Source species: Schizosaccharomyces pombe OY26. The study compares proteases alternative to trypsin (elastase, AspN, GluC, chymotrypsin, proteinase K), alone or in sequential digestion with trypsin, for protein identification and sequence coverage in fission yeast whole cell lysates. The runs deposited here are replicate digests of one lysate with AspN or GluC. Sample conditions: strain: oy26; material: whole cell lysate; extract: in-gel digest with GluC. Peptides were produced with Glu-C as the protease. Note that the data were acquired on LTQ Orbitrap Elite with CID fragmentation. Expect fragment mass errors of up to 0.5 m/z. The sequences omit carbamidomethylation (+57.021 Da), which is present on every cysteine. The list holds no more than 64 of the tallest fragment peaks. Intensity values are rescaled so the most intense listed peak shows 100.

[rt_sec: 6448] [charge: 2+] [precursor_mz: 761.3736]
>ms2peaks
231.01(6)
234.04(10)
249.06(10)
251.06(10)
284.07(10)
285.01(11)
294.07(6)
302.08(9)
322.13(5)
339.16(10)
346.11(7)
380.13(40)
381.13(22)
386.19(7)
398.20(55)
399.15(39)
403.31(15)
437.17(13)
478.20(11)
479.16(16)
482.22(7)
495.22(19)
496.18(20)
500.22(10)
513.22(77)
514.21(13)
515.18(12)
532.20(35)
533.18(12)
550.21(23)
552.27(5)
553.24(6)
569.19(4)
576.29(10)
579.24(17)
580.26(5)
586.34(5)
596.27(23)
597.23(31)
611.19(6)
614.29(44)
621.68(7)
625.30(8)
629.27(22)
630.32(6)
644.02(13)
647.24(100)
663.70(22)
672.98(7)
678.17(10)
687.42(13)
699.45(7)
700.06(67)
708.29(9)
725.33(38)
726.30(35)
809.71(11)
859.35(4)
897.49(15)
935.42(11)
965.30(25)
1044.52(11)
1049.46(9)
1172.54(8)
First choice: GYQKVSSFFQSLM - 90%
Mods: none
Molecular formula: C70H104N16O20S
Mass error: -0.5 ppm
Matched intensity: 6%
Backbone bonds with an ion: 5 of 12
Protein match: Uncharacterized AIM2 family protein C30D10.14 (SPBC30D10.14, O14359)
Species: Schizosaccharomyces pombe
Explained peaks:
b8	897.49
y4	478.20
b9	1044.52
b5	576.29
b10	1172.54
y5	625.30
y7	859.35